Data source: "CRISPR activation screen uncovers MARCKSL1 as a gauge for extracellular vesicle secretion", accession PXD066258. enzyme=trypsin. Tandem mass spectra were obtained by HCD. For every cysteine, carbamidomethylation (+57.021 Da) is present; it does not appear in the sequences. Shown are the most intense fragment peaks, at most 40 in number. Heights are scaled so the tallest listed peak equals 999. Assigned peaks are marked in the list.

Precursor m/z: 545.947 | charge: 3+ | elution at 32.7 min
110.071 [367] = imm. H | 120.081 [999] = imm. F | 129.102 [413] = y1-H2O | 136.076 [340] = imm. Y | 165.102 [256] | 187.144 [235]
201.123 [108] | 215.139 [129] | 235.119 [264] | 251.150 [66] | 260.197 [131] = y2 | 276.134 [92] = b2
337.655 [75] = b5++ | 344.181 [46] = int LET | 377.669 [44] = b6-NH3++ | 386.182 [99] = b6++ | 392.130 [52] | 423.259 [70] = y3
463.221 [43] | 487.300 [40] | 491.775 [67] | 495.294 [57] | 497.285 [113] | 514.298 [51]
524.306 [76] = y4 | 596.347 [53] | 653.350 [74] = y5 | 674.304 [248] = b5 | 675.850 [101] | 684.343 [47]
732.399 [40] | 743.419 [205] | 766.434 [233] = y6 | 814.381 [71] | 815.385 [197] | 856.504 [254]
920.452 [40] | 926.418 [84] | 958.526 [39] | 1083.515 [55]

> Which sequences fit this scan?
{"FQHFNPVLETYIK": "almost certain"}

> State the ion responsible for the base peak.
The ion at m/z 120.081 is imm. F, corresponding to the immonium ion of phenylalanine.

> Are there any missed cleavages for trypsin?
None present.

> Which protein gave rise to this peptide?
Dedicator of cytokinesis protein 1 (DOCK1, Q14185), residues 691 to 703.